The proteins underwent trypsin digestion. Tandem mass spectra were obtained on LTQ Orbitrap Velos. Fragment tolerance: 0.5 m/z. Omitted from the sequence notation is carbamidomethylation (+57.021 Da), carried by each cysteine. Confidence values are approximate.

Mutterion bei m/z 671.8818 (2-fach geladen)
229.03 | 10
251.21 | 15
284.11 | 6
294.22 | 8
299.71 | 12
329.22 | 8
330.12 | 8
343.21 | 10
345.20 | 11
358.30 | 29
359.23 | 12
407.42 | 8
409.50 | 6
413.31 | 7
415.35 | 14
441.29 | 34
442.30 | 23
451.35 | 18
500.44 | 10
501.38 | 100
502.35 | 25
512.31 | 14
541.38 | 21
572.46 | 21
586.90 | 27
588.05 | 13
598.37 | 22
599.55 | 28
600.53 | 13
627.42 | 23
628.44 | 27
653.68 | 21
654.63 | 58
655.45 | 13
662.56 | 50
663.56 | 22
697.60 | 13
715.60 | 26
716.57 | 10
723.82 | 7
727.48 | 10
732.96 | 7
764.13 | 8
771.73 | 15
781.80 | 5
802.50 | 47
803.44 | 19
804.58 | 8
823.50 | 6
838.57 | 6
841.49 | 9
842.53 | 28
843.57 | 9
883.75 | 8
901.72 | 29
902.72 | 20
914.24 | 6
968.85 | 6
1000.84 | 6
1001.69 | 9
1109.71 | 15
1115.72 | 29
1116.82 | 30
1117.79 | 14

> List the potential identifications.
VKDVVTEAPAVSK (secure)

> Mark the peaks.
501.38 -> y5, 572.46 -> y6, 802.50 -> y8, 451.35 -> y9++, 1115.72 -> y11, 343.21 -> b3, 442.30 -> b4, 541.38 -> b5, 842.53 -> b8, 1109.71 -> b11, 662.56 -> p-H2O++, 502.35 -> y5 iso1, 803.44 -> y8 iso1, 843.57 -> b8 iso1

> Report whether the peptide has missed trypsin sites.
The sequence shows 1: after K2.

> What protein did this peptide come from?
Uncharacterized protein (D5086_014797, A0ACC4BZ72), residues 55 to 67; it is shared, with other genes numbering 1.

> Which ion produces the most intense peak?
m/z 501.38 = y5; the last 5 residues (PAVSK), charge 1+.

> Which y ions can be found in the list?
y5, y6, y8, y9 and y11.